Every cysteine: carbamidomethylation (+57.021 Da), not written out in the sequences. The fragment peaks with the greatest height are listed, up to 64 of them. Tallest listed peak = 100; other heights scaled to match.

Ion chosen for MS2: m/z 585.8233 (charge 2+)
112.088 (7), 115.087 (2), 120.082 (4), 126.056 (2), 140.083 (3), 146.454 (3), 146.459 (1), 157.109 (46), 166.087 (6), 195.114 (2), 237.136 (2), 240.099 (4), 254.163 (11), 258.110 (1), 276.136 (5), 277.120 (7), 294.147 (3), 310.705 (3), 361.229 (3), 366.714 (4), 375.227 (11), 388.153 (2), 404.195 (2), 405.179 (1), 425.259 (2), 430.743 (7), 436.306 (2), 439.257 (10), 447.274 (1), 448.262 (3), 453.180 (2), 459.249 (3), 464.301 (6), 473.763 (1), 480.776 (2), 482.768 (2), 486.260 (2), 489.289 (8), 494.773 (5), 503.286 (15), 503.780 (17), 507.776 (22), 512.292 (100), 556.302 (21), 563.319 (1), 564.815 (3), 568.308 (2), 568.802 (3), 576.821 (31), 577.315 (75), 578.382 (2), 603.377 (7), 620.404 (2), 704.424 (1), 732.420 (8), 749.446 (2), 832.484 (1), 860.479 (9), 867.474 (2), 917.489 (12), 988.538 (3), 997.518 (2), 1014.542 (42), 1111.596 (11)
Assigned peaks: {"imm(R-17)": 112.088, "imm(F)": 120.082, "y(1)": 166.087, "internal PP": 195.114, "b(2)-17": 237.136, "internal EQ-18": 240.099, "b(2)": 254.163, "internal EQ": 258.110, "y(2)-18": 276.136, "y(2)-17": 277.120, "y(2)": 294.147, "b(5)^2": 310.705, "b(6)-17^2": 366.714, "b(6)^2": 375.227, "y(3)-18": 404.195, "y(3)-17": 405.179, "b(7)-17^2": 430.743, "a(4)": 436.306, "b(7)^2": 439.257, "b(4)-17": 447.274, "y(7)^2": 459.249, "b(4)": 464.301, "b(8)-17^2": 494.773, "b(8)^2": 503.286, "y(8)^2": 507.776, "p-18^2": 576.821, "p-17^2": 577.315, "b(5)-17": 603.377, "b(5)": 620.404, "b(6)-17": 732.420, "b(6)": 749.446, "b(7)-17": 860.479, "y(7)": 917.489, "b(8)-17": 988.538, "y(8)-17": 997.518, "y(8)": 1014.542}
Sequence: RPPLREQQF
Match confidence: 0.99
PTMs: none
Elemental formula: C52H83N17O14
Calculated monoisotopic mass: 1169.6305 Da
Intensity explained: 58%
Backbone bonds with an ion: 7 of 8
Measured neutral mass: 1169.632 Da
Specificity: one end was not made by the enzyme
Order not shown by the fragments: P3-L4

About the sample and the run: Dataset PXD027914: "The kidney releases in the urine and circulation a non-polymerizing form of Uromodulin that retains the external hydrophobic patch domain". The sample analysed here came from Homo sapiens. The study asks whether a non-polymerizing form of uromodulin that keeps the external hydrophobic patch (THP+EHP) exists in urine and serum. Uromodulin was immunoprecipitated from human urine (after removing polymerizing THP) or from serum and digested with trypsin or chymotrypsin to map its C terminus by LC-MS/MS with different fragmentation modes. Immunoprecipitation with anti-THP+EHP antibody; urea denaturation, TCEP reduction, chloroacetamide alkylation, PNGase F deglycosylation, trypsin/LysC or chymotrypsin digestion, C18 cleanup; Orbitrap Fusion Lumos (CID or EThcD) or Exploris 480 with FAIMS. Conditions of this sample: method: Orbitrap Fusion Lumos, chymotrypsin digest, EThcD. The protease here was chymotrypsin. Fragmentation | HCD.